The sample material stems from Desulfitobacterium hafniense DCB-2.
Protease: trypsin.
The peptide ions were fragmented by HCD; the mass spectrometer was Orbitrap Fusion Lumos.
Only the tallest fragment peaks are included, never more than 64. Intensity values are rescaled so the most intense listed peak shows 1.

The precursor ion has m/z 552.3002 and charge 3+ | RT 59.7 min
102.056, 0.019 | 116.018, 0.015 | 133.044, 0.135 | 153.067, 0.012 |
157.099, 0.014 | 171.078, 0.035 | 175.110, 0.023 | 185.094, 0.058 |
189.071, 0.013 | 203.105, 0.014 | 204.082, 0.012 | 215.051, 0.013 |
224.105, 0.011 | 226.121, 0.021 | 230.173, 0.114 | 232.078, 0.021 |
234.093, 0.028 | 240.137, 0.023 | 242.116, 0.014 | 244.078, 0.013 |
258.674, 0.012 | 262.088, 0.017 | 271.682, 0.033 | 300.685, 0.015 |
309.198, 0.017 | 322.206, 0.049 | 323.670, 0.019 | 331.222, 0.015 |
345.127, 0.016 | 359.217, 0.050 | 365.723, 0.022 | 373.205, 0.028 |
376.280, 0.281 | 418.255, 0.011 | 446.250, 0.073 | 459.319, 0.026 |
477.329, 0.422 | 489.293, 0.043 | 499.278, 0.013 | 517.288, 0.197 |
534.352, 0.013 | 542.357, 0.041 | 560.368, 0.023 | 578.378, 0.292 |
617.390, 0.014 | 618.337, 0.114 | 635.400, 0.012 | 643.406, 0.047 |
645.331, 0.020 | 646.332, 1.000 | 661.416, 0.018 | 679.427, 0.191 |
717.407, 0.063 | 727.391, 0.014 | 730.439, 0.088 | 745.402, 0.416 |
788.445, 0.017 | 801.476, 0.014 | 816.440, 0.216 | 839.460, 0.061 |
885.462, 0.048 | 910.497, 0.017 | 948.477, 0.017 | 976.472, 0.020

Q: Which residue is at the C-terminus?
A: K = lysine.

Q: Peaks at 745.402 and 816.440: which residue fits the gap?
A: The residue matching the gap of 71.038 is alanine (A), residue mass 71.037.

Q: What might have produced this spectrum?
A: [TMT6plex]-ESAEVAC[Carbamidomethyl]TTTK[TMT6plex] (confidence 99%)

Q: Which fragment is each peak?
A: 102.06: immonium E | 133.04: immonium C(cam) | 175.11: int. TT-CO | 185.09: int. TT-H2O | 203.11: int. TT | 204.08: int. AC[Carbamidomethyl]-CO | 230.17: intact tag | 232.08: int. AC[Carbamidomethyl] | 234.09: int. C[Carbamidomethyl]T-CO | 244.08: int. C[Carbamidomethyl]T-H2O | 262.09: int. C[Carbamidomethyl]T | 331.22: a1 | 359.22: b1 | 376.28: y1 | 418.26: a2 | 446.25: b2 | 459.32: y2-H2O | 477.33: y2 | 489.29: a3 | 499.28: b3-H2O | 517.29: b3 | 560.37: y3-H2O | 578.38: y3 | 618.34: a4 | 646.33: b4 | 661.42: y4-H2O | 679.43: y4 | 717.41: a5 | 727.39: b5-H2O | 745.40: b5 | 788.45: a6 | 816.44: b6 | 839.46: y5 | 910.50: y6 | 948.48: a7 | 976.47: b7